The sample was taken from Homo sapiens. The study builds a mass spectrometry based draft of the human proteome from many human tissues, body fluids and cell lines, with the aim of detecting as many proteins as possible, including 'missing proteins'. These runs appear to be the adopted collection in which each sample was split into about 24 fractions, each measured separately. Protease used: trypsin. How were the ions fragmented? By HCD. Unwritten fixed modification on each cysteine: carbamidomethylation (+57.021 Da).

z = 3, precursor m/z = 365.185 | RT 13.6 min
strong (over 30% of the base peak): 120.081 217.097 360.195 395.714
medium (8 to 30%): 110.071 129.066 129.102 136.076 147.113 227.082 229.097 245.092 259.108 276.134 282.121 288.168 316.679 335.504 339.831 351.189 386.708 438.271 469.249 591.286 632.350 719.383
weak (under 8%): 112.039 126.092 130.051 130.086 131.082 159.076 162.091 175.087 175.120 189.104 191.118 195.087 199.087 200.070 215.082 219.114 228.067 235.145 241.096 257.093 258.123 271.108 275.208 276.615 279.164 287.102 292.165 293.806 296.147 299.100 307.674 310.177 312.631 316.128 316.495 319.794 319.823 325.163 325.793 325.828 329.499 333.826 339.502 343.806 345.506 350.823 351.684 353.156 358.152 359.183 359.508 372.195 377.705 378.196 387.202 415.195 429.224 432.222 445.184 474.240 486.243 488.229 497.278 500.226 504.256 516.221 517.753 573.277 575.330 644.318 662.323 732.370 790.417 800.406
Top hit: [Acetyl]-NFASGHYKK - confident
Modified residues: acetylation on the N-terminus; Calculated mass: 1092.5352 Da; Intensity explained: 62%; Backbone bonds with an ion: 8 of 8; From protein: Annexin A10 (ANXA10, Q9UJ72); Position in protein: 303-311
Annotation: 110.071 imm(H), 120.081 imm(F), 129.066 a1, 129.102 y1-H2O, 130.086 y1-NH3, 131.082 internal AS-CO, 136.076 imm(Y), 147.113 y1, 159.076 internal AS, 191.118 internal FA-CO, 195.087 internal GH, 219.114 internal FA, 275.208 y2, 276.134 a2, 282.121 internal SGH, 287.102 b2-NH3, 288.168 y4(2+), 292.165 internal YK, 316.679 y5(2+), 351.189 y6-H2O(2+), 351.684 y6-NH3(2+), 353.156 internal ASGH, 358.152 internal GHY, 359.183 precursor-H2O(3+), 359.508 precursor-NH3(3+), 360.195 y6(2+), 386.708 y7-H2O(2+), 387.202 y7-NH3(2+), 395.714 y7(2+), 429.224 internal HYK, 438.271 y3, 445.184 internal SGHY, 469.249 y8(2+), 486.243 internal GHYK, 575.330 y4, 632.350 y5, 719.383 y6, 790.417 y7